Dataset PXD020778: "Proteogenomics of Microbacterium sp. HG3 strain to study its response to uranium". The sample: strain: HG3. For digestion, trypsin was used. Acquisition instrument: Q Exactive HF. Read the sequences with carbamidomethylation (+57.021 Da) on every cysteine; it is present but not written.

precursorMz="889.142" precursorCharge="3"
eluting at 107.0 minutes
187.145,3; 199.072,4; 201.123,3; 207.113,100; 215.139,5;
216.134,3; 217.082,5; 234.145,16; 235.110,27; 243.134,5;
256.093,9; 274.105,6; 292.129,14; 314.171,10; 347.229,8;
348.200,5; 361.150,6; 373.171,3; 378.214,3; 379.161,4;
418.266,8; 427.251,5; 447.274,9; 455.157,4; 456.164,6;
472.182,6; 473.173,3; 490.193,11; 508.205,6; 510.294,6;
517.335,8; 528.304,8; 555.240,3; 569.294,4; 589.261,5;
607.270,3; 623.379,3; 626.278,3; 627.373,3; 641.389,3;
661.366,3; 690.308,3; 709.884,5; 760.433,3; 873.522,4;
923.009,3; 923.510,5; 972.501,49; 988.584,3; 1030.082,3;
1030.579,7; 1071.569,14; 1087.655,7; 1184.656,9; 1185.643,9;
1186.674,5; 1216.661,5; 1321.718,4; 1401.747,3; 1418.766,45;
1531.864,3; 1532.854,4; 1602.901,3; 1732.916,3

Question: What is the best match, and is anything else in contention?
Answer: SFGSEVTIIEALPHLVPNEDVALSK - 99%

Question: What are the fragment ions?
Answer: internal TI-CO = 187.15 | internal SE-H2O = 199.07 | y4-NH3++ = 201.12 | a2+ = 207.11 | internal TI = 215.14 | y2-H2O+ = 216.13 | internal SE = 217.08 | y2+ = 234.15 | b2+ = 235.11 | internal IE = 243.13 | internal GSE-H2O = 256.09 | internal GSE = 274.11 | b3+ = 292.13 | internal IEA = 314.17 | y3+ = 347.23 | b4-H2O+ = 361.15 | internal GSEV = 373.17 | b4+ = 379.16 | y4+ = 418.27 | internal PHLV = 447.27 | b5-H2O+ = 490.19 | b5+ = 508.21 | y5+ = 517.34 | internal PNEDV = 555.24 | b6-H2O+ = 589.26 | b6+ = 607.27 | internal PNEDVA = 626.28 | y12++ = 661.37 | b7-H2O+ = 690.31 | y13++ = 709.88 | y17++ = 923.01 | y17++ iso1 = 923.51 | y9+ = 972.50 | y19++ = 1030.08 | y19++ iso1 = 1030.58 | y10+ = 1071.57 | y11+ = 1184.66 | y12+ = 1321.72 | y13-NH3+ = 1401.75 | y13+ = 1418.77 | y14+ = 1531.86 | y14+ iso1 = 1532.85 | y15+ = 1602.90

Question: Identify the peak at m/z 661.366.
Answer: The peak at m/z 661.366 is assigned to y12++, which represents the last 12 residues (HLVPNEDVALSK), charge 2+.

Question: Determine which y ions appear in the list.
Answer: y2, y3, y4, y5, y9, y10, y11, y12, y13, y14, y15, y17 and y19.

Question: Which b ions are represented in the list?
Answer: b2, b3, b4, b5 and b6.

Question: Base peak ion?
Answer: m/z 207.113 is due to a2+, that is, the first 2 residues (SF), charge 1+, minus CO.